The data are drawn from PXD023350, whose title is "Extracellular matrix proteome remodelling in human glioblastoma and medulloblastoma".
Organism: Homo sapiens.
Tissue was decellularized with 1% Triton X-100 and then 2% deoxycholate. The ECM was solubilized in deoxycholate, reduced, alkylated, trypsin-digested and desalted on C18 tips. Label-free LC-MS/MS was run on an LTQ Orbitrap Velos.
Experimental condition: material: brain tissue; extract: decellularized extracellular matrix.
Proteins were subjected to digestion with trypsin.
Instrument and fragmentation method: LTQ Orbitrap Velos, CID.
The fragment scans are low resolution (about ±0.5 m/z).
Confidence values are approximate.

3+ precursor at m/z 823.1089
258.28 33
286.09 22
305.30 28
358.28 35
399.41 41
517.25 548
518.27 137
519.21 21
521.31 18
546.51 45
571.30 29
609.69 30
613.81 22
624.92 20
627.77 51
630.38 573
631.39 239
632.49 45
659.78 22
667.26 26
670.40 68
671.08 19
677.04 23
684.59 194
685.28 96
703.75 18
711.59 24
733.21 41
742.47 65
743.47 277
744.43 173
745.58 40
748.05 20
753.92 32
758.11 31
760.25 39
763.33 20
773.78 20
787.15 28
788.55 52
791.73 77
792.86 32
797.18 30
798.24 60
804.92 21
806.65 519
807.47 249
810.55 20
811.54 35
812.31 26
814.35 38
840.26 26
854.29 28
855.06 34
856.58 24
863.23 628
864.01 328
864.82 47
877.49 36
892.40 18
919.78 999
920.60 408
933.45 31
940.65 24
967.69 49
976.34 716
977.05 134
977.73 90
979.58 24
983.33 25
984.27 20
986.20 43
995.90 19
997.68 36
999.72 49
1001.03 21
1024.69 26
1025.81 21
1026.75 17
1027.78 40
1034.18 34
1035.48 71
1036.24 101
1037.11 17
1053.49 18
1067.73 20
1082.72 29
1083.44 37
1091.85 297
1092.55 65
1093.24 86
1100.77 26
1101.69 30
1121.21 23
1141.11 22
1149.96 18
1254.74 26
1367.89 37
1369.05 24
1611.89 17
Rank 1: [+57.0215]-DILATNGVIHYIDELLIPDSAK
Certainty: leaning, 65%
Observed mass: 2466.305 Da
Peak labels:
b(2): 286.09
y(3): 305.30
b(3): 399.41
y(5): 517.25
y(5) isotope: 518.27
b(5): 571.30
y(6): 630.38
y(6) isotope: 631.39
b(12)++: 684.59
b(6): 685.28
b(7): 742.47
y(7): 743.47
y(7) isotope: 744.43
b(14)++: 806.65
y(8): 856.58
b(15)++: 863.23
b(16)++: 919.78
b(17)++: 976.34
y(18)++: 999.72
b(18)++: 1024.69
y(20)++: 1091.85
y(10): 1100.77
b(11): 1254.74
b(12): 1367.89
b(12) isotope: 1369.05
b(14): 1611.89